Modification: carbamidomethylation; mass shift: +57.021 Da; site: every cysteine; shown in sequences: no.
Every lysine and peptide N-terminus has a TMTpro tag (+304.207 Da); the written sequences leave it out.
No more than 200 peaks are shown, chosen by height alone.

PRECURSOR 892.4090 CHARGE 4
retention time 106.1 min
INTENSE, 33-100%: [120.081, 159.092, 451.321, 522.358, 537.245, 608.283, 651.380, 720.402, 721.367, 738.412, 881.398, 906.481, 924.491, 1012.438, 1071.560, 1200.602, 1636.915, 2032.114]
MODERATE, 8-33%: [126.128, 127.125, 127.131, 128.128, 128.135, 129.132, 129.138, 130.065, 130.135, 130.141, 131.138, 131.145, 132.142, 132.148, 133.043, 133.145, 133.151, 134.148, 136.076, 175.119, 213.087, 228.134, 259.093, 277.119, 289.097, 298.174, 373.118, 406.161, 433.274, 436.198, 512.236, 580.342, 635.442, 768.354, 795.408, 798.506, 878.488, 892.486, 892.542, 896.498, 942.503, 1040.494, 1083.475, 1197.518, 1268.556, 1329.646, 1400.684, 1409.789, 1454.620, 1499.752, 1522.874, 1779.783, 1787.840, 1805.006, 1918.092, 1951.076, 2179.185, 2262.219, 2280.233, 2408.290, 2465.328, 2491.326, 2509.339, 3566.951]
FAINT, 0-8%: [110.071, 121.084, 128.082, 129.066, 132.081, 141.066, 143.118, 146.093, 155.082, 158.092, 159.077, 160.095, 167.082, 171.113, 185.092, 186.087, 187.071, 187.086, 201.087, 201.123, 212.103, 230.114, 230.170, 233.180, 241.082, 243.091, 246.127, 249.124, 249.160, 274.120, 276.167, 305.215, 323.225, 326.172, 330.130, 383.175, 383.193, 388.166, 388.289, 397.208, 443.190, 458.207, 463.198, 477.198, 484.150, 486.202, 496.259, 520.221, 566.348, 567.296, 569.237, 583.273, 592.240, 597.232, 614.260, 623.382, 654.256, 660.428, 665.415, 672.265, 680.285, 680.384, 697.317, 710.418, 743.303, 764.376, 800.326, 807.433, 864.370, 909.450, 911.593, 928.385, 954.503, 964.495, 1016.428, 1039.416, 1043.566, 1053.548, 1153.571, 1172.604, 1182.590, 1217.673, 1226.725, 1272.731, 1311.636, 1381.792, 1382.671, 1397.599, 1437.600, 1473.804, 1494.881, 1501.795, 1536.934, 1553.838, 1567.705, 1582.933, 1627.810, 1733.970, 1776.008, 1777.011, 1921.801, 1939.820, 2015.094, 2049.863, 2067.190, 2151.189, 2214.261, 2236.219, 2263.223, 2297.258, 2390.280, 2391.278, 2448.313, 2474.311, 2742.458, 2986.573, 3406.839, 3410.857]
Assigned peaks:
  175.119 y1 +R
  276.167 y2 +T
  436.198 y3 +C
  537.245 y4 +T
  608.283 y5 +A
  721.367 y6 +L
  881.398 y7 +C
  1012.438 y8 +M
  1083.475 y9 +A
  1197.518 y10 +N
  1268.556 y11 +A
  1397.599 y12 +E
  1454.620 y13 +G
  1567.705 y14 +I
  1779.783 y16 +PD
  1939.820 y17 +C
  433.274 b1 +Q
  580.342 b2 +F
  651.380 b3 +A
  738.412 b4 +S
  924.491 b5 +W
  1071.560 b6 +F
  1200.602 b7 +E
  1329.646 b8 +E
  1400.684 b9 +A
  1499.752 b10 +V
  1627.810 b11 +Q
  1787.840 b12 +C
  158.092 y1-17
  520.221 y4-17
  864.370 y7-17
  1437.600 y13-17
  1921.801 y17-18
  2049.863 y18-18
  720.402 b4-18
  906.481 b5-18
  1053.548 b6-18
  1182.590 b7-18
  1311.636 b8-18
  1382.671 b9-18
  623.382 a3
  710.418 a4
  896.498 a5
  1043.566 a6
  1172.604 a7
  141.066 int(AS-18)
  143.118 int(AV-28)
  159.077 int(AS)
  171.113 int(AV)
  185.092 int(PD-28)
  186.087 int(AN)
  187.071 int(GE)
  201.087 int(EA)
  213.087 int(PD)
  228.134 int(VQ)
  241.082 int(EE-18)
  249.124 int(FE-28)
  259.093 int(EE)
  274.120 int(SW)
  277.119 int(FE)
  289.097 int(QC)
  326.172 int(PDI)
  330.130 int(EEA)
  373.118 int(CPD)
  383.193 int(PDIG)
  388.166 int(VQC)
  406.161 int(FEE)
  463.198 int(WFE)
  477.198 int(FEEA)
  486.202 int(CPDI)
  512.236 int(PDIGE)
  583.273 int(PDIGEA)
  592.240 int(WFEE)
  120.081 immonium F
  133.043 immonium C(cam)
  159.092 immonium W
  305.215 tag ion
  126.128 reporter
  127.125 reporter
  127.131 reporter
  128.128 reporter
  128.135 reporter
  129.132 reporter
  129.138 reporter
  130.135 reporter
  130.141 reporter
  131.138 reporter
  131.145 reporter
  132.142 reporter
  132.148 reporter
  133.145 reporter
  133.151 reporter
  134.148 reporter
  121.084 immonium F isotope
  160.095 immonium W isotope
Top candidate: QFASWFEEAVQCPDIGEANAMCLATCTR
Assignment confidence: confident
Precursor error: +0.3 ppm; Matched intensity: 66%; Bonds covered: 26 of 27; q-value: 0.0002; Residues the ladder does not order: P13-D14
Another precursor seems to contribute: ELINNELSHFLEEIKEQEVVDK, 4+, precursor 892.75. Ions: y1 451.321, y2 566.348, b3 660.428, y3 665.415, b8 1217.673, b10 1501.795, y8 1582.933, y12 2067.190, y13 2214.261

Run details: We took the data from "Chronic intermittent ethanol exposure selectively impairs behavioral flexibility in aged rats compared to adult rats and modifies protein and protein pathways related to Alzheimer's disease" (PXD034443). Organism: Rattus norvegicus. Digest: trypsin. MS used: Q Exactive HF.